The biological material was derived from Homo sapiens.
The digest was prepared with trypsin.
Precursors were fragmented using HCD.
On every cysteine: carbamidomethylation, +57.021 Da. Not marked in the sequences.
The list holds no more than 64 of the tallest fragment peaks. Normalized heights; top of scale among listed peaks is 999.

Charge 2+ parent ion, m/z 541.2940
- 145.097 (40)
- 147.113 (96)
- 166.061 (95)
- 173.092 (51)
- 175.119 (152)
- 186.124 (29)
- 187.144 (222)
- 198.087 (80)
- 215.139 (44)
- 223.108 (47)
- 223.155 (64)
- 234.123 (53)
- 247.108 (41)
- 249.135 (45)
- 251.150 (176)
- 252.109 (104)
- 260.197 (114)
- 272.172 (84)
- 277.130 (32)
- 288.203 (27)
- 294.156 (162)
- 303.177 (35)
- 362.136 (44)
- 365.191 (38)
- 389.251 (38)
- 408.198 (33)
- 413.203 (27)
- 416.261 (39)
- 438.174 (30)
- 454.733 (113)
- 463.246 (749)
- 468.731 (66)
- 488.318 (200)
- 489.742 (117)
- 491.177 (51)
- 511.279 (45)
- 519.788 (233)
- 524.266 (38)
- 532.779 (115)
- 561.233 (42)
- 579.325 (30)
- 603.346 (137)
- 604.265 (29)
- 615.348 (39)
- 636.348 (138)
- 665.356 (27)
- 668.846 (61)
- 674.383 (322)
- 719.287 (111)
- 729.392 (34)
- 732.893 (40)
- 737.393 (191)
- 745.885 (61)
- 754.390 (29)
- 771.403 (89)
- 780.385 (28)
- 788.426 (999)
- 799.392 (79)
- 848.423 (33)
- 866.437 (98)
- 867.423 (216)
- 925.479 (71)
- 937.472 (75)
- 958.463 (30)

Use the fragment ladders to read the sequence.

Precursor (2+) at m/z 541.2940: neutral mass 1080.573 Da.

y series, C-terminal residue first, counted from water plus a proton (19.018):
y1 175.119: +156.101 = R
y2 288.203: +113.084 = L/I
y3 389.251: +101.048 = T
y4 488.318: +99.067 = V
y5 603.346: +115.028 = D
y6 674.383: +71.037 = A
y7 788.426: +114.043 = N
y8 925.479: +137.053 = H
From: last y ion; to: whole peptide (MH+); difference: 156.10 = a gap that may be R, or G + V (this step gives no order)

Stepping through the b ions from the N-terminus, beginning from a proton (1.007):
b2 294.156: +293.149 = a gap that may be H + R (this step gives no order)
b3 408.198: +114.042 = N

The steps fix <gap 156.10>HNADVTLR, where a mass stands for residues that they leave open. Mass does not tell L from I, so L stands for either.

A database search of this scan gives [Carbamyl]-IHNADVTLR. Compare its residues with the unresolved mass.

Gap 156.10 -> [Carbamyl]-I (156.090)
Calculated mass 1080.568 Da; observed 1080.573 Da.

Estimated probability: 90%
Annotated peaks:
| m/z | ion |
|---|---|
| 175.119 | y1 |
| 288.203 | y2 |
| 389.251 | y3 |
| 488.318 | y4 |
| 603.346 | y5 |
| 674.383 | y6 |
| 788.426 | y7 |
| 925.479 | y8 |
| 463.246 | y8(2+) |
| 294.156 | b2 |
| 408.198 | b3 |
| 771.403 | y7-NH3 |
| 454.733 | y8-NH3(2+) |
| 532.779 | prec-NH3(2+) |
| 187.144 | internal TL-CO |
| 215.139 | internal TL |
| 252.109 | internal HN |
| 438.174 | internal HNAD |